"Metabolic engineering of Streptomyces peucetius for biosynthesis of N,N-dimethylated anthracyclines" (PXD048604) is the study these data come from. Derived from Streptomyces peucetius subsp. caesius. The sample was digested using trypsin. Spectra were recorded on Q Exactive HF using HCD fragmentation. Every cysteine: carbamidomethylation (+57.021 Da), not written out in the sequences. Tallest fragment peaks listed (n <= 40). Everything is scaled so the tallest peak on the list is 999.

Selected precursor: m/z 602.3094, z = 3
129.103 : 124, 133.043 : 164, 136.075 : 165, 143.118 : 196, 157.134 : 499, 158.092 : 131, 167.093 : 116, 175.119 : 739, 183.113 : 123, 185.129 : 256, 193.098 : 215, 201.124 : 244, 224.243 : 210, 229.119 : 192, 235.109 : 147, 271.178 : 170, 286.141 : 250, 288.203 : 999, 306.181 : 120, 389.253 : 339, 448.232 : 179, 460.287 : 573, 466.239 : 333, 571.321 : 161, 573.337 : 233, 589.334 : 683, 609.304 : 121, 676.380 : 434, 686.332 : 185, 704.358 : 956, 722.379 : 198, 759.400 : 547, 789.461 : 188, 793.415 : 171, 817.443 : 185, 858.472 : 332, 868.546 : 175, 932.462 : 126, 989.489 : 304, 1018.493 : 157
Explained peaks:
m/z 175.119: y1
m/z 288.203: y2
m/z 389.253: y3
m/z 460.287: y4
m/z 589.334: y5
m/z 704.358: y6
m/z 817.443: y7
m/z 932.462: y8
m/z 989.489: y9
m/z 185.129: b2
m/z 158.092: y1-17
m/z 271.178: y2-17
m/z 571.321: y5-18
m/z 157.134: a2
m/z 201.124: int(DL-28)
m/z 229.119: int(DL)
m/z 286.141: int(LGD)
Top candidate: ALFGQGELGDLDEATLR
Match probability: 99%
Modified residues: none; Calculated monoisotopic mass: 1803.9003 Da; Intensity explained: 58%; Backbone bonds with an ion: 10 of 16